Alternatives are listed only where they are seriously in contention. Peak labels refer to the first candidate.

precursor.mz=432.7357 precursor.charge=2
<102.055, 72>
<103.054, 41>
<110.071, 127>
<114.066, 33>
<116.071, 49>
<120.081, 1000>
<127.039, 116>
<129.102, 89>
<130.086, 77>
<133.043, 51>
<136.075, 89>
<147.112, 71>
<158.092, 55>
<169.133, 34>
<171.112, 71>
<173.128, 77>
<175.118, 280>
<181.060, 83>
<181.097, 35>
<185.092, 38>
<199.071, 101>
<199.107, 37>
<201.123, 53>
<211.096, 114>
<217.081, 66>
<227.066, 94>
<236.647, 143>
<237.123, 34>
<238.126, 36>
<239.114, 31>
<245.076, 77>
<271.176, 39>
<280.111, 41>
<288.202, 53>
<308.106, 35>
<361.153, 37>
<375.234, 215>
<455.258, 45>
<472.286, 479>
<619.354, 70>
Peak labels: 147.112 is y1, 199.107 is b2, 129.102 is y1-H2O, 130.086 is y1-NH3, 181.097 is b2-H2O, 171.112 is a2, 361.153 is TVC(cam) internal, 120.081 is imm(F), 133.043 is imm(C(cam))
Top hit: PTVC(cam)FLK
Match confidence: uncertain, 60%
Precursor neutral mass: 863.457 Da

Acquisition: The digestion used trypsin.